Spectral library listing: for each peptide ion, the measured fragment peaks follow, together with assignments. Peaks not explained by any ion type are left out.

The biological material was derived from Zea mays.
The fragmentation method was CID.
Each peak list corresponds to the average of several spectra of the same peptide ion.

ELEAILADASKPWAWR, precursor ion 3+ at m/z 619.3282
    (102.0561 3.4) (a1)
    (201.0865 10.9) (int EA)
    (215.1416 26.7) (a2)
    (216.1371 4.1) (int SK)
    (225.1245 13.6) (b2-H2O)
    (243.1338 9.5) (b2)
    (300.1578 7.3) (int LAD)
    (354.1686 43.7) (b3-H2O)
    (425.2110 39.7) (b4-H2O)
    (538.2879 3.8) (b5-H2O)
    (558.7852 4.2) (y9++)
    (594.3077 27.1) (y10++)
    (650.8535 52.6) (y11++)
    (707.3892 17.5) (y12++)
    (715.3765 100.0) (y5)
    (742.9099 12.8) (y13++)
    (807.4298 13.3) (y14++)
    (843.4726 14.0) (y6)
    (930.5085 22.7) (y7)
    (931.4996 3.3) (y7 isotope)
    (1001.5441 17.0) (y8)
    (1116.5669 17.9) (y9)
    (1187.6024 24.6) (y10)
ID confidence: confident

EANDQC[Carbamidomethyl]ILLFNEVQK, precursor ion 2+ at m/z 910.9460
    (274.1163 6.7) (int C[Carbamidomethyl]I)
    (297.1130 9.1) (b3-H2O)
    (374.2310 9.4) (y3)
    (430.1470 16.1) (b4)
    (503.2728 7.8) (y4)
    (558.2074 22.0) (b5)
    (617.3169 29.0) (y5)
    (700.2157 28.2) (b6-H2O)
    (718.2324 18.2) (b6)
    (764.3845 100.0) (y6)
    (810.8908 14.2) (y13++)
    (813.3051 17.0) (b7-H2O)
    (831.3190 28.2) (b7)
    (877.4620 68.5) (y7)
    (901.9341 7.6) (prec-H2O++)
    (902.4190 19.3) (prec-NH3++)
    (902.9198 23.3) (prec-NH3++ isotope)
    (926.3926 14.7) (b8-H2O)
    (927.3803 13.2) (b8-NH3)
    (928.3803 14.7) (b8-NH3 isotope)
    (944.4019 19.3) (b8)
    (990.5454 65.3) (y8)
    (1057.4835 25.6) (b9)
    (1103.6328 11.7) (y9)
    (1104.6422 12.5) (y9 isotope)
    (1263.6606 15.1) (y10)
ID confidence: confident

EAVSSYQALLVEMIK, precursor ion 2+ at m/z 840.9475
    (201.0840 17.9) (b2)
    (282.1414 23.3) (b3-H2O)
    (300.1497 20.8) (b3)
    (387.1816 23.6) (b4)
    (391.2300 25.4) (y3)
    (456.2008 20.7) (b5-H2O)
    (474.2115 21.9) (b5)
    (520.2724 42.9) (y4)
    (609.2794 15.8) (a6)
    (619.2640 17.3) (b6-H2O)
    (619.3403 52.8) (y5)
    (637.2772 18.5) (b6)
    (732.4205 68.2) (y6)
    (740.8992 40.0) (y13++)
    (765.3354 25.2) (b7)
    (818.3593 17.8) (b8-H2O)
    (832.4195 10.7) (prec-NH3++)
    (832.9234 17.5) (prec-NH3++ isotope)
    (836.3660 25.1) (b8)
    (845.5069 57.3) (y7)
    (916.5420 100.0) (y8)
    (931.4392 15.3) (b9-H2O)
    (949.4464 19.5) (b9)
    (1044.5997 76.7) (y9)
    (1207.6628 37.8) (y10)
    (1294.6940 19.0) (y11)
    (1381.7253 21.1) (y12)
    (1382.7306 22.9) (y12 isotope)
ID confidence: confident

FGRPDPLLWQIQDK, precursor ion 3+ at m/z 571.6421
    (262.1357 6.6) (y2)
    (373.1674 10.2) (y3-NH3)
    (390.1919 11.6) (y3)
    (409.2059 10.8) (y6++)
    (448.7441 6.9) (b8++)
    (503.2740 38.0) (y4)
    (541.7810 7.6) (b9++)
    (573.2692 48.1) (b5)
    (613.3173 7.3) (y5-H2O)
    (614.3066 18.8) (y5-NH3)
    (631.3323 51.0) (y5)
    (670.3214 38.2) (b6)
    (755.4088 15.2) (a7)
    (783.4040 97.4) (b7)
    (800.3817 9.6) (y6-NH3)
    (817.4068 100.0) (y6)
    (868.4957 10.9) (a8)
    (896.4866 60.4) (b8)
    (930.4906 36.1) (y7)
    (1082.5662 5.8) (b9)
ID confidence: confident

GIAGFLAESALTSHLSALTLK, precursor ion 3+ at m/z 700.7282
    (359.1499 16.9) (int AESA)
    (461.2305 16.8) (int FLAE)
    (535.8066 25.5) (y10++)
    (559.3126 19.3) (b6)
    (627.8602 19.1) (y12++)
    (632.3942 33.5) (y6)
    (671.3762 51.8) (y13++)
    (694.7173 16.6) (prec-H2O+++)
    (727.3981 31.2) (y14-NH3++)
    (735.9028 33.7) (y14++)
    (771.4219 100.0) (y15++)
    (827.9645 56.2) (y16++)
    (882.5267 27.8) (y8)
    (901.4952 20.4) (y17++)
    (902.0058 25.5) (y17++ isotope)
    (930.0075 36.4) (y18++)
    (965.5289 75.9) (y19++)
    (1070.6006 23.5) (y10)
ID confidence: confident